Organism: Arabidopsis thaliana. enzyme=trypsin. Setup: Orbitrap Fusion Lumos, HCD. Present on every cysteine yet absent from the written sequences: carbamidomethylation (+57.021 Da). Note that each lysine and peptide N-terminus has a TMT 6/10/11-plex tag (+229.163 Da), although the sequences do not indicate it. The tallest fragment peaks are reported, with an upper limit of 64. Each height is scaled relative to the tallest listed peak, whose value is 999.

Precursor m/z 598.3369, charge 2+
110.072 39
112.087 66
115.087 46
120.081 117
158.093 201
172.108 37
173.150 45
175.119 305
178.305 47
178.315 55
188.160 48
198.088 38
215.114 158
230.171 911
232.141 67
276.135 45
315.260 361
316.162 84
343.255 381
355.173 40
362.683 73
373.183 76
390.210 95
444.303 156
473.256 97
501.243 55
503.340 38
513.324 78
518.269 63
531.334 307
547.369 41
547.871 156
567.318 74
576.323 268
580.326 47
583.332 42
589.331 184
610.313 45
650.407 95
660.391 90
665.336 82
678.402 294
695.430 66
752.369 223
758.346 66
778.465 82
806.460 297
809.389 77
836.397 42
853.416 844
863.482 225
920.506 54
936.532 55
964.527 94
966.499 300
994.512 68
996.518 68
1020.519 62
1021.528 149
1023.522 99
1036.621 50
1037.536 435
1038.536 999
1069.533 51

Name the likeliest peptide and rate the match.
ITSFQGTGR
How sure: confident
Other contenders: none in contention

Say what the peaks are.
230.171 is whole tag; 853.416 is y8; 343.255 is b1; 315.260 is a1; 531.334 is b3; 175.119 is y1; 806.460 is b5; 678.402 is b4; 863.482 is b6; 752.369 is y7; 158.093 is y1-NH3; 589.331 is parent-H2O(2+); 215.114 is y2-NH3; 444.303 is b2; 120.081 is imm. F; 390.210 is y4; 650.407 is a4; 964.527 is b7; 660.391 is b4-H2O; 316.162 is y3-NH3; 665.336 is y6; 778.465 is a5; 513.324 is b3-H2O; 373.183 is y4-NH3; 232.141 is y2; 112.087 is imm. R-NH3; 518.269 is y5; 936.532 is a7; 501.243 is y5-NH3; 276.135 is internal-FQ; 836.397 is y8-NH3; 503.340 is a3

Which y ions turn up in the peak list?
y1, y2, y4, y5, y6, y7 and y8.